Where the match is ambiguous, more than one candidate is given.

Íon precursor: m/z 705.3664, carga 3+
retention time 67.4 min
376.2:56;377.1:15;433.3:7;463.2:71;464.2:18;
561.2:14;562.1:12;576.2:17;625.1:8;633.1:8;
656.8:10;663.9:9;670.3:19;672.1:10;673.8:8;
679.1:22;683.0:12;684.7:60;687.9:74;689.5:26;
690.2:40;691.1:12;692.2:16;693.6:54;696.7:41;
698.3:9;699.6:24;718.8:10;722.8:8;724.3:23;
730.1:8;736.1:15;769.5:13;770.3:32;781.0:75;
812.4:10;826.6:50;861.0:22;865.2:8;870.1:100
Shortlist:
  [+229.1629]-TASQLDEFQEC[+57.0215]LSK[+229.1629] (prob. 90%)
Modifications: a TMT 6/10/11-plex tag on the N-terminus, carbamidomethylation on C11 and a TMT 6/10/11-plex tag on K14 | Calculated mass: 2113.0767 Da | Explained intensity: 45% | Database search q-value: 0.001 | Precursor neutral mass: 2113.077 Da | Order not shown by the fragments: T1-F8
Fragment assignments: b13(2+) 870.1, y2 463.2, y1 376.2, b12(2+) 826.6, b10(2+) 690.2, b11(2+) 770.3, precursor-H2O(3+) 699.6, y2 isotope 464.2, y3 576.2, y4 736.1, y1 isotope 377.1, b8(2+) 561.2, b9(2+) 625.1, y5 865.2, y5(2+) 433.3

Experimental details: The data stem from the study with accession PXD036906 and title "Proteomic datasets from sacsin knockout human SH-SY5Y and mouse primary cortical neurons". The specimen is from Mus musculus. The digesting enzyme was trypsin. Frag. method: CID. The fragment scans are low resolution (about ±0.5 m/z).